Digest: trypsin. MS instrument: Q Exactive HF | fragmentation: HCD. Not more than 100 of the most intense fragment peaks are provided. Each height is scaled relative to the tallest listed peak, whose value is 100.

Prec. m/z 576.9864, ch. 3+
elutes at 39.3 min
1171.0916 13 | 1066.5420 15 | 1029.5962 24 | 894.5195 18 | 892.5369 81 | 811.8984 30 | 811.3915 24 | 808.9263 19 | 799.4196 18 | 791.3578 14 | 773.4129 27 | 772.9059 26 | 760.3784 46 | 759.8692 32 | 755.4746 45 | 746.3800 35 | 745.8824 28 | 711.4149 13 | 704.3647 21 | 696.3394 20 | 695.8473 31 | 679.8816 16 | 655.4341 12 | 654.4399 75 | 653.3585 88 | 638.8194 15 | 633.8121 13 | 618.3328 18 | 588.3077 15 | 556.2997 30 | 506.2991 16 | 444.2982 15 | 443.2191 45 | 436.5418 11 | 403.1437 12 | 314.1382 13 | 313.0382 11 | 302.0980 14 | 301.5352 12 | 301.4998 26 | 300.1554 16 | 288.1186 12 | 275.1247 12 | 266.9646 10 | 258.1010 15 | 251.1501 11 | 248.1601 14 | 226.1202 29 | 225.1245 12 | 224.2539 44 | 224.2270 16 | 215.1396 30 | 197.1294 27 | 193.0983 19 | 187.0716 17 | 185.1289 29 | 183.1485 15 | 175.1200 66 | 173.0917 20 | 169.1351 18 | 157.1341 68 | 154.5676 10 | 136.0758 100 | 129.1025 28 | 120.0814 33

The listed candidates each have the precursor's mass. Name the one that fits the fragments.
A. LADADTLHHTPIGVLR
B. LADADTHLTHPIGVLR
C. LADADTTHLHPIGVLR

Choose A, LADADTLHHTPIGVLR. Number of matched b and y ions: 10 for A, 8 for B and 7 for C.

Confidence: very high
Peak labels:
157.1341 a2
175.1200 y1
185.1289 b2
288.1186 int(ADT)
300.1554 b3
302.0980 int(DAD)
403.1437 int(DADT)
444.2982 y4
506.2991 y9-H2O^2
654.4399 y6
679.8816 y12^2
755.4746 y7
772.9059 y14^2
773.4129 y14^2 M+1
799.4196 y15-H2O^2
892.5369 y8
1029.5962 y9
Further peaks fit a co-eluting peptide: ARYQVPERFEGGQMPLHMR (4+, m/z 576.29): y3 443.2191, y4 556.2997, b5 618.3328, y5 653.3585